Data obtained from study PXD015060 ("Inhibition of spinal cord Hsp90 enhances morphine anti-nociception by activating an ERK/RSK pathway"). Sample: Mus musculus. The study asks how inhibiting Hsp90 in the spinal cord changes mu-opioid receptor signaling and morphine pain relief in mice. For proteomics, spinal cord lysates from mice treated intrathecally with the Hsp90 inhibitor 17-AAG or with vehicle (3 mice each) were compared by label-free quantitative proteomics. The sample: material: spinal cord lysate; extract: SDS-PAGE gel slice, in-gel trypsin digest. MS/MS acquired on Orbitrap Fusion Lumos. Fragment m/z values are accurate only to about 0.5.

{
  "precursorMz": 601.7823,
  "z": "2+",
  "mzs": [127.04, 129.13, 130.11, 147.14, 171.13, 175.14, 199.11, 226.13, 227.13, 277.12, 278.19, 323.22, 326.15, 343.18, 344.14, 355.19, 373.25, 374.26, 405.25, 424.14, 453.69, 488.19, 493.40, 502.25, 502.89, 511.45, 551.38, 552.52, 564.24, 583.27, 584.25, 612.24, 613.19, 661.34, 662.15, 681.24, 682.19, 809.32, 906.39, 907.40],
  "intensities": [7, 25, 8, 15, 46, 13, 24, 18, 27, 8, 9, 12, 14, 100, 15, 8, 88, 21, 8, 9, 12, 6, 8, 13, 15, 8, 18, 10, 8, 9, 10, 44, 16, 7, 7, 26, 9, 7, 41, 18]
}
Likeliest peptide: TPPKS[Phospho]PGDPAR
Match confidence: firm
Formula: C48H80N15O19P; Intensity explained: 70%; Bonds covered: 8 of 10; From protein: Tubulin polymerization-promoting protein (Tppp, Q7TQD2); Residues: 15-25; Organism: Mus musculus; Order taken from the database: P6-G7, P9-A10
What each peak is: 171.13 -> a2, 175.14 -> y1, 199.11 -> b2, 278.19 -> b3-H2O, 326.15 -> y3-NH3, 343.18 -> y3, 373.25 -> b7 2+, 405.25 -> y8-H3PO4 2+, 424.14 -> b4, 453.69 -> y9-H3PO4 2+, 493.40 -> b5-H3PO4, 502.25 -> y10-H3PO4 2+, 502.89 -> y9 2+, 551.38 -> y10 2+, 612.24 -> y6, 613.19 -> y6 isotope, 681.24 -> y7-H3PO4, 682.19 -> y7-H3PO4 isotope, 809.32 -> y8-H3PO4, 906.39 -> y9-H3PO4, 907.40 -> y8